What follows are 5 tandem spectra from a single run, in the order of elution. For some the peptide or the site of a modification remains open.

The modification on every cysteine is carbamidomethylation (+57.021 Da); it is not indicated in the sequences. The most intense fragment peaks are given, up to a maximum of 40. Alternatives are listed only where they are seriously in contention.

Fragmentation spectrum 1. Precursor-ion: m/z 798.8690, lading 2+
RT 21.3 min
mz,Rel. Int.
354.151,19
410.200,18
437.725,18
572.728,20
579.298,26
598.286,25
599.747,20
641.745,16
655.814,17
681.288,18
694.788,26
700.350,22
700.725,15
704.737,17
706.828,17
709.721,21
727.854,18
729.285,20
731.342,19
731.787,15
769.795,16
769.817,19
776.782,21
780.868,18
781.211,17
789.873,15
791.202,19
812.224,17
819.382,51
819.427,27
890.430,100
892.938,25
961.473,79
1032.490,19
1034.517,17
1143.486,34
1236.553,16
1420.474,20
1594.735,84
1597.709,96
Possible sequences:
1. GGFVGM(+15.99)AAAPSGASTGSR | moderate
Marked peaks: 410.200 y9++ | 789.873 p-H2O++ | 819.382 y9+ | 890.430 y10+ | 961.473 y11+ | 1032.490 y12+ | 1236.553 y14+

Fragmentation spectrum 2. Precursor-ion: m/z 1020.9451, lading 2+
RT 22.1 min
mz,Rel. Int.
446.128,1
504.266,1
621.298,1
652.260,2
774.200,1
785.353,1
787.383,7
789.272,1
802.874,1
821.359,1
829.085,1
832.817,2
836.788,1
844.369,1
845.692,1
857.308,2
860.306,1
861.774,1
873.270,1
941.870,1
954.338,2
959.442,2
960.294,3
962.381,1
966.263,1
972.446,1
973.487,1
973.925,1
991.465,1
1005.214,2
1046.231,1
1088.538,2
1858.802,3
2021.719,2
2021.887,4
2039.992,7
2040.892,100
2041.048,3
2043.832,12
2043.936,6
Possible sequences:
1. GHDVQDADDTSIPADVEEK | weak
Marked peaks: 504.266 y4+ | 652.260 b6+ | 787.383 y7+ | 1088.538 y10+ | 2040.892 p+

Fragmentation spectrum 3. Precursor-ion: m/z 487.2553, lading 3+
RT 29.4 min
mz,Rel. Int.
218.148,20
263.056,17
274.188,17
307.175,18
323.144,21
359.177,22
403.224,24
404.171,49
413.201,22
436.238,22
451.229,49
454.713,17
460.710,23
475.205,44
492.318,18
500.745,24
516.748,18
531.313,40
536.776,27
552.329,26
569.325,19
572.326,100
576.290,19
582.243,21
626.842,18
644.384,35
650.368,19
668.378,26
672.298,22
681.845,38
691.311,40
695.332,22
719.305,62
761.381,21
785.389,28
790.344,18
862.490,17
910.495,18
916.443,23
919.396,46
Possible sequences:
1. PIDSLEHHAEIAK | very strong
Marked peaks: 218.148 y2+ | 403.224 y7++ | 413.201 b4+ | 500.745 b9++ | 531.313 y5+ | 650.368 y6-H2O+ | 668.378 y6+ | 681.845 y12++

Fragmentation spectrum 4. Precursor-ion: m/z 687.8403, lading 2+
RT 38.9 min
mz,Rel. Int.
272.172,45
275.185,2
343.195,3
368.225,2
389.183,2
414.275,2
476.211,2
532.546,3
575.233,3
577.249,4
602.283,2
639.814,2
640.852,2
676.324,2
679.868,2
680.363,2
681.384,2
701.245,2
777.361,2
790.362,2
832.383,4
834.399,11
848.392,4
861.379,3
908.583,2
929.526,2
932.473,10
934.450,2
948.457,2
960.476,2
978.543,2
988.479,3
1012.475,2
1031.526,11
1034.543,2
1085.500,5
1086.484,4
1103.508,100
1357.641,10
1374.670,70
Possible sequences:
1. PGTLQGYDRDPR | weak
Marked peaks: 272.172 y2+ | 343.195 internal TLQ | 602.283 y10-NH3++ | 832.383 b8+ | 861.379 y7-NH3+ | 988.479 b9+ | 1085.500 b10-H2O+ | 1086.484 b10-NH3+ | 1103.508 b10+ | 1374.670 p+

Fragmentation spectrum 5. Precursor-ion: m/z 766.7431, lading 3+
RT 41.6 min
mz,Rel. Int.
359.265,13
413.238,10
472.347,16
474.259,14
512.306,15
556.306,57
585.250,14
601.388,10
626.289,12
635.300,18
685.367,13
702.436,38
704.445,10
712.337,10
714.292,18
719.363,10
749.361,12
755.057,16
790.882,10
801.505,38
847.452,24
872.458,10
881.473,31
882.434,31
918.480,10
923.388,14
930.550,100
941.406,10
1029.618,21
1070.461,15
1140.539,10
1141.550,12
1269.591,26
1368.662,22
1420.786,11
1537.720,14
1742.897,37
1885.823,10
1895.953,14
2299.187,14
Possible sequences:
1. KDVNVPDIGSDEVEVTEILVK | very strong
Marked peaks: 359.265 y3+ | 472.347 y4+ | 556.306 b5+ | 585.250 internal PDIGSD | 601.388 y5+ | 626.289 b12-H2O++ | 635.300 b12++ | 702.436 y6+ | 749.361 b14++ | 801.505 y7+ | 881.473 b8+ | 930.550 y8+ | 1029.618 y9+ | 1140.539 b11+ | 1141.550 b11+ isotope | 1269.591 b12+ | 1368.662 b13+ | 1742.897 y16+

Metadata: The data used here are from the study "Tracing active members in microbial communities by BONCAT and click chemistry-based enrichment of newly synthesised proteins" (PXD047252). Species in the dataset: Saccharomyces cerevisiae and Escherichia coli str. K-12 substr. W3110. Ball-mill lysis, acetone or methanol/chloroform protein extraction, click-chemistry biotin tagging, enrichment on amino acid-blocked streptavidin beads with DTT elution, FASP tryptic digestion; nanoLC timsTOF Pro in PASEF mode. Conditions of this sample: extract: newly synthesised protein eluate (amino acid-blocked streptavidin beads). Proteins were proteolysed with trypsin. The instrument used was Bruker Daltonics timsTOF series.